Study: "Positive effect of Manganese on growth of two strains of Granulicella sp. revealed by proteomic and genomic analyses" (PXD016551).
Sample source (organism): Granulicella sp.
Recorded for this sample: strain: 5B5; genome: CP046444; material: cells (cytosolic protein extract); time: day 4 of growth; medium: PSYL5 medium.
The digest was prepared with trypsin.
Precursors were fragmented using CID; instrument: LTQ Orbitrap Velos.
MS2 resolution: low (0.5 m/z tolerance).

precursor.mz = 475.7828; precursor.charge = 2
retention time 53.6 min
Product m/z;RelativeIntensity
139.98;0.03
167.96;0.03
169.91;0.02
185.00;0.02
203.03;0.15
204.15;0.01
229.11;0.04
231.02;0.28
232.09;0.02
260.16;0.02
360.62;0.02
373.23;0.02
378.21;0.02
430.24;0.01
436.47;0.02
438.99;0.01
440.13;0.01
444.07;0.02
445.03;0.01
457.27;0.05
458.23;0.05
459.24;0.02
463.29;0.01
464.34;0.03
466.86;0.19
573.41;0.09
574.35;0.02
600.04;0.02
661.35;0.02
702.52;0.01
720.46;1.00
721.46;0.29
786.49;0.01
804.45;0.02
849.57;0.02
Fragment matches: y2 (260.16), y5 (573.41), y6 (720.46), y7 (849.57), b2 (231.02), b3 (378.21), b7 (804.45), a2 (203.03), precursor-18^2+ (466.86), y5 isotope (574.35), y6 isotope (721.46)
Ranking:
* TEFTVILK [99%]
Mods: none
Molecular formula: C45H75N9O13
Intensity explained: 80%
Bond coverage: 5 of 7
Observed mass: 949.551 Da